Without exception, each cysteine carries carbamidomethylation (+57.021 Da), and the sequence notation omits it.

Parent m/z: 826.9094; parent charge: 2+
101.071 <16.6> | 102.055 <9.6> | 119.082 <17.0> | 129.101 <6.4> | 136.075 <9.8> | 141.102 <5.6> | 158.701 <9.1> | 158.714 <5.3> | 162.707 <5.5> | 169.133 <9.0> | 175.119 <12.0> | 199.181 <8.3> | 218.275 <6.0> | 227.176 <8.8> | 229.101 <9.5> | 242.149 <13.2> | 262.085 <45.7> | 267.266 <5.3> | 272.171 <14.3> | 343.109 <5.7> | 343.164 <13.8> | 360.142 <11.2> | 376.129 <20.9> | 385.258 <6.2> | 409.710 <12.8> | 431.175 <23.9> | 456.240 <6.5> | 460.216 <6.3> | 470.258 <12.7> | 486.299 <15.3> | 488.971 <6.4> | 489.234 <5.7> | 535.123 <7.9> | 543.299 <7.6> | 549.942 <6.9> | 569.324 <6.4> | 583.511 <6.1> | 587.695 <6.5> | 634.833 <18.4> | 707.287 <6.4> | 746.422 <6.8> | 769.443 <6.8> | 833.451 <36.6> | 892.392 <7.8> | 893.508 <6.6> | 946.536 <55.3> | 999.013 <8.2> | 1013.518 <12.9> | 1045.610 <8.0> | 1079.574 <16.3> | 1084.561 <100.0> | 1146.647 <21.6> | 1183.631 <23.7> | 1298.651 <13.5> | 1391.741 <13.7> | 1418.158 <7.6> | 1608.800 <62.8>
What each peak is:
  175.12 y1
  486.30 y4
  746.42 y6
  833.45 y7
  946.54 y8
  1045.61 y9
  1146.65 y10
  1391.74 y12
  262.09 b2
  376.13 b3
  707.29 b6
Best hit: TCNMTVLSM[+15.9949]LPTLR (0.99)
Mods: oxidation on M9
Calculated mass: 1651.8096 Da
Share of listed intensity explained: 29%
Bonds covered: 9 of 13
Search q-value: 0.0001
Protein match: Peroxisomal biogenesis factor 3 (PEX3, P56589)
Location: 64-77
Taxon: Homo sapiens
Observed mass: 1651.804 Da
Order not fixed by the main ion series: T1-C2, M9-L10, P11-L13

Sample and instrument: Material from Homo sapiens was analysed. Recorded for this sample: strain: HCT116; material: cells; treatment: DSP crosslinking; extract: immunoprecipitation, on-bead tryptic digest. The protein sample was treated with trypsin for digestion. These spectra were measured on Q Exactive Plus. The peak lists were processed by MaxQuant, which moves fragments of known charge to their 1+ m/z.